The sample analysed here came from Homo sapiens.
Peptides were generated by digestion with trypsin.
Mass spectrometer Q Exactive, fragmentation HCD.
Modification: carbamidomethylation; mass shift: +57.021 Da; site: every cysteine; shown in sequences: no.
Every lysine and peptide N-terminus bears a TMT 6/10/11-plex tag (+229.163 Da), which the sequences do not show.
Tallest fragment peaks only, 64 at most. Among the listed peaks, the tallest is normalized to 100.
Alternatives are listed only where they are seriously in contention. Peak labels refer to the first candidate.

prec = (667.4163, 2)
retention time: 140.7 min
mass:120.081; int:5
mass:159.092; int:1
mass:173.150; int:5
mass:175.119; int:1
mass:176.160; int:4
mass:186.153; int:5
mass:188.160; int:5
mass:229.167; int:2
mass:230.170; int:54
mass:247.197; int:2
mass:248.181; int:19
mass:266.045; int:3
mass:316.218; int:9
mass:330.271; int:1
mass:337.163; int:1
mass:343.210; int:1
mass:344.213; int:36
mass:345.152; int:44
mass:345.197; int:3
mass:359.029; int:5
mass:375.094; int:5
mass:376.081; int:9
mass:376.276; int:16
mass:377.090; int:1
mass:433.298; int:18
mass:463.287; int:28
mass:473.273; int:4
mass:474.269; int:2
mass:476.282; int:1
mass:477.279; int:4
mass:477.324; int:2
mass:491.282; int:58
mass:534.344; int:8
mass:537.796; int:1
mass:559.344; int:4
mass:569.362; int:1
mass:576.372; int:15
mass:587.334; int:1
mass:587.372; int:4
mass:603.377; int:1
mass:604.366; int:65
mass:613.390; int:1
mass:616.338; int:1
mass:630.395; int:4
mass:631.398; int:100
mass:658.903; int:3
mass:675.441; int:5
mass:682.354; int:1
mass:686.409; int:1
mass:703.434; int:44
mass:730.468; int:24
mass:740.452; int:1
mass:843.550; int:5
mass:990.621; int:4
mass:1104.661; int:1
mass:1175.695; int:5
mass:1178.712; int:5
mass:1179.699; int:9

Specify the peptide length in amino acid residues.
Number of residues: 8.

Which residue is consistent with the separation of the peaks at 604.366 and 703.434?
The observed gap, 99.068, agrees with the residue mass of valine (V), 99.068.

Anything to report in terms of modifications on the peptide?
Negative.

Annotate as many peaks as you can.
[(120.081, "F immonium"), (230.170, "tag ion"), (316.218, "a1"), (344.213, "b1"), (376.276, "y1"), (433.298, "y2"), (463.287, "a2"), (473.273, "b2-18"), (491.282, "b2"), (534.344, "y3"), (576.372, "a3"), (587.334, "b3-17"), (604.366, "b3"), (613.390, "y4-18"), (631.398, "y4"), (658.903, "p-17^2"), (675.441, "a4"), (686.409, "b4-17"), (703.434, "b4"), (730.468, "y5"), (843.550, "y6"), (990.621, "y7")]

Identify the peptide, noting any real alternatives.
NFIVPTGK (confidence 99%)